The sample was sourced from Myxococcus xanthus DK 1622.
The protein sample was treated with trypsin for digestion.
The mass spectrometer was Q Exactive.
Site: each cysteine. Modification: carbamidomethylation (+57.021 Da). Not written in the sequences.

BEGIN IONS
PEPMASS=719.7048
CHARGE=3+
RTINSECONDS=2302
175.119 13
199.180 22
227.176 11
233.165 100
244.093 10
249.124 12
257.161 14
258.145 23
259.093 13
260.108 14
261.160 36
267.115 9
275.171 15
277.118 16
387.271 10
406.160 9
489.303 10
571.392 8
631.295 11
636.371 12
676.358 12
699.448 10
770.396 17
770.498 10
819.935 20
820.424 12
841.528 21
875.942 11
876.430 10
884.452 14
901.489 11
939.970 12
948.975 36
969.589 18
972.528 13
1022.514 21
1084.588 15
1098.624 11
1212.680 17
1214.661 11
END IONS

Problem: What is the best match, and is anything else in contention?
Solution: LFEEVSTHELAHQFTIQK - 0.99

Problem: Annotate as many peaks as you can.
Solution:
* 233.165 = a2
* 249.124 = internal-FT
* 257.161 = y2-H2O
* 258.145 = y2-NH3
* 259.093 = internal-EE
* 261.160 = b2
* 275.171 = y2
* 277.118 = internal-FE
* 406.160 = internal-FEE
* 489.303 = y4
* 636.371 = y5
* 676.358 = y11++
* 770.396 = y13++
* 819.935 = y14++
* 875.942 = y15-NH3++
* 876.430 = b15-H2O++
* 884.452 = y15++
* 901.489 = y7
* 939.970 = y16-H2O++
* 948.975 = y16++
* 972.528 = y8
* 1022.514 = y17++
* 1214.661 = y10

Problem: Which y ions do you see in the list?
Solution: y2, y4, y5, y7, y8, y10, y11, y13, y14, y15, y16 and y17.

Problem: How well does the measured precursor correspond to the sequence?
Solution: Using the theoretical m/z of 719.7040, one obtains an error of +1.1 ppm.

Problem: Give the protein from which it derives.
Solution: TolB protein protein (MXAN_2422, Q1D9N1), residues 316 to 333.